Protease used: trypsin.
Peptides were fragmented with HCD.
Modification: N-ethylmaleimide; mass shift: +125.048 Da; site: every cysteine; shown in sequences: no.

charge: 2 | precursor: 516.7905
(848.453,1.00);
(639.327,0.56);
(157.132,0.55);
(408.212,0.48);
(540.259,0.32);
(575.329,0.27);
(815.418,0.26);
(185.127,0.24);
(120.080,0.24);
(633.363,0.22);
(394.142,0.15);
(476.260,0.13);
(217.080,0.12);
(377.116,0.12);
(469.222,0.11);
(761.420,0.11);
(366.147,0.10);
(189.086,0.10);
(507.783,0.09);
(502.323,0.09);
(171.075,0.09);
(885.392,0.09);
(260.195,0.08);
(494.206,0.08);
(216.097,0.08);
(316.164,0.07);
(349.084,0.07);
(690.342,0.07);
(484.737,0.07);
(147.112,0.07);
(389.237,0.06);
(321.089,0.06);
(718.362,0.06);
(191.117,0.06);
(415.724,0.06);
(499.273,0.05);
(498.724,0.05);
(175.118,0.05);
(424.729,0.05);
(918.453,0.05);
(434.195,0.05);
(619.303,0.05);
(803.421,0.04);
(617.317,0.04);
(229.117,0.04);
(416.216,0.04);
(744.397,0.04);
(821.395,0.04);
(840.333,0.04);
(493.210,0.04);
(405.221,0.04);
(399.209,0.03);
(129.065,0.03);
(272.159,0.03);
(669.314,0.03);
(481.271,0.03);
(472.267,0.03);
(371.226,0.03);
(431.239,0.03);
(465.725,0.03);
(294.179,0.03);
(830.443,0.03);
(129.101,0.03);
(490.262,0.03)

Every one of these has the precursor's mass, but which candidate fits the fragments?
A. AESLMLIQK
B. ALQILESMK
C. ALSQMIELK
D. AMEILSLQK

The answer is C. Number of matched b and y ions: 2 for A, 5 for B, 11 for C and 2 for D.

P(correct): 99%
What each peak is: 129.101 (y1-H2O) | 147.112 (y1) | 157.132 (a2) | 185.127 (b2) | 260.195 (y2) | 272.159 (b3) | 371.226 (y3-H2O) | 389.237 (y3) | 415.724 (y7-H2O++) | 416.216 (y7-NH3++) | 424.729 (y7++) | 472.267 (y8-H2O++) | 481.271 (y8++) | 502.323 (y4) | 507.783 (prec-H2O++) | 633.363 (y5) | 744.397 (y6-NH3) | 761.420 (y6) | 830.443 (y7-H2O) | 848.453 (y7)